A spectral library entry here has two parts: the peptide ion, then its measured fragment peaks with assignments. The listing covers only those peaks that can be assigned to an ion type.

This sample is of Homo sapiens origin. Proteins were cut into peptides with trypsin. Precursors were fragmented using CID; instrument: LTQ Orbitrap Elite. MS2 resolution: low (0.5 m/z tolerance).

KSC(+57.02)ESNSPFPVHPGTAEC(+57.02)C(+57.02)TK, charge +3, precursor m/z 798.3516
512.52 : 19 y9^2,
568.10 : 23 b10^2,
571.83 : 15 y10-H2O^2,
679.10 : 27 y12^2,
686.15 : 50 b12^2,
852.39 : 9 y7-NH3,
913.89 : 7 b17^2,
926.44 : 19 y8,
1009.72 : 11 y18^2,
1023.49 : 100 y9,
1024.45 : 44 y9 isotope,
1037.49 : 17 b9,
1038.42 : 13 b9 isotope,
1124.28 : 14 b20^2 or y20-H2O^2,
1133.44 : 19 y20^2,
1233.62 : 19 b11,
1234.63 : 17 b11 isotope
Confidence: 99%